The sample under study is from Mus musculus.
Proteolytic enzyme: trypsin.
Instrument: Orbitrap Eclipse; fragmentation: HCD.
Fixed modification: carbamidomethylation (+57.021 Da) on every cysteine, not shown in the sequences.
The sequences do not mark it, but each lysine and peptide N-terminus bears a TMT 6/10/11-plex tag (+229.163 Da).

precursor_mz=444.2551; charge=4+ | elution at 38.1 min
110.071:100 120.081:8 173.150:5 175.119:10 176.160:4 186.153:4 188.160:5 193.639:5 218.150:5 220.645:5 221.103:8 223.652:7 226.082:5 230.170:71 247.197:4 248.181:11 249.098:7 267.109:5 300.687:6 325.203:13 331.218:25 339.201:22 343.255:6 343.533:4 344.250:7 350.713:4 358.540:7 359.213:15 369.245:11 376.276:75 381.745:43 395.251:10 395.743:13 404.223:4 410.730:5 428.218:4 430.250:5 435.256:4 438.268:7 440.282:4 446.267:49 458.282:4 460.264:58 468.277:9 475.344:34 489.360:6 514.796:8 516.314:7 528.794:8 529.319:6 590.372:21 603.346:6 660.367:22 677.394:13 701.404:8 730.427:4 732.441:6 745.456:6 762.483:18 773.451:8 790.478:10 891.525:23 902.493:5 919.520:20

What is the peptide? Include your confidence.
* RFSGIEHQDVK, firm, 99%

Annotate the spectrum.
H immonium: 110.07
F immonium: 120.08
b1^2: 193.64
cleaved tag: 230.17
internal-EH-H2O: 249.10
internal-EH: 267.11
b4^2: 339.20
y4-H2O^2: 350.71
y1: 376.28
b5^2: 395.74
b6^2: 460.26
y2: 475.34
b2-NH3: 516.31
b7^2: 528.79
y3: 590.37
b3-NH3: 603.35
b4-NH3: 660.37
b4: 677.39
y4-NH3: 701.40
a5: 762.48
b5-NH3: 773.45
b5: 790.48
a6: 891.53
b6-NH3: 902.49
b6: 919.52

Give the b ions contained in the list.
b1, b4, b5, b6 and b7.

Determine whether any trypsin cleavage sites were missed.
Uncut after R1; total 1.